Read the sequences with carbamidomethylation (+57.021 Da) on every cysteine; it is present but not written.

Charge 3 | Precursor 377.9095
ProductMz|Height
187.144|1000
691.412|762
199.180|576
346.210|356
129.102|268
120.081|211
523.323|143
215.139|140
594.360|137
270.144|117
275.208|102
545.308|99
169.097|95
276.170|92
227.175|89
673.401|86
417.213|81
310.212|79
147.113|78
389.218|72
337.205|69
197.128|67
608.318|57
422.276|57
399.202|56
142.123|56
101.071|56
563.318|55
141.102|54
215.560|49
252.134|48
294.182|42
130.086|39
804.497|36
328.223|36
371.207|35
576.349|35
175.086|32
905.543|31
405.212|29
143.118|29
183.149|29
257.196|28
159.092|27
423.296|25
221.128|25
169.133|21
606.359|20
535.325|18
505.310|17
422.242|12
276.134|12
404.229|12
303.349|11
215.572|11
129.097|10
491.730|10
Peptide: LITIPATFKK
Match probability: 75%
Runners-up: LLTIPATFKK (25%)
The sequence fits with Ile and with Leu.
Precursor neutral mass: 1130.707 Da
What each peak is, assuming the first:
120.081: imm(F)
129.102: y1-H2O
130.086: y1-NH3
141.102: internal PA-CO
147.113: y1
169.097: internal PA
187.144: internal IT-CO
197.128: internal IT-H2O
199.180: a2
215.139: internal IT
227.175: b2
252.134: internal PAT-H2O
257.196: y2-H2O
270.144: internal PAT
275.208: y2
276.170: internal FK
310.212: b3-H2O
328.223: b3
337.205: y6-H2O²⁺
346.210: y6²⁺
417.213: internal PATF
422.276: y3
423.296: b4-H2O
505.310: y4-H2O
523.323: y4
545.308: internal PATFK
576.349: y5-H2O
594.360: y5
673.401: y6-H2O
691.412: y6
804.497: y7
905.543: y8

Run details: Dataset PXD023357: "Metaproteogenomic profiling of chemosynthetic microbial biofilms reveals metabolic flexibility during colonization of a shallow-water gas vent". Digestion enzyme: trypsin.